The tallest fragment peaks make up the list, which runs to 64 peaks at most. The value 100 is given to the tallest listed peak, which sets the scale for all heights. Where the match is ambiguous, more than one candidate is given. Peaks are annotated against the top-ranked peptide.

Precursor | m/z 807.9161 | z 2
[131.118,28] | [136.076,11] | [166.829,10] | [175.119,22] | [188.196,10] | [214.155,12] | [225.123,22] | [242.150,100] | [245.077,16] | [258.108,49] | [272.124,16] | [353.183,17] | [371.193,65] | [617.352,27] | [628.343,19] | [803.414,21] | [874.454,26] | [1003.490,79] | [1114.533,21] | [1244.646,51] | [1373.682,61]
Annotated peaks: b2 (242.150), y9 (1003.490), b3 (371.193), y12 (1373.682), y11 (1244.646), int(QE) (258.108), y5 (617.352), y8 (874.454), b2-NH3 (225.123), y7 (803.414), y10-NH3 (1114.533), b3-H2O (353.183), int(EAA) (272.124), int(DE) (245.077), a2 (214.155)
Peptide call: LQELQEAADELDLK
Chance of being right: 0.90
Chemical formula: C69H115N17O27; Theoretical neutral mass: 1613.8148 Da; Precursor mass error: +1.7 ppm; Share of listed intensity explained: 85%; Backbone bonds with an ion: 6 of 13; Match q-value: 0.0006; Protein's organism: Mus musculus

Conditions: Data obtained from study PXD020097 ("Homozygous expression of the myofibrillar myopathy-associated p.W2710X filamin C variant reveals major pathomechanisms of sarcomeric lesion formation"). Sampled organism(s): Mus musculus. Sample conditions: material: soleus muscle fiber sarcoplasm, laser-microdissected; extract: tryptic digest. The digesting enzyme was trypsin. Which instrument? Q Exactive.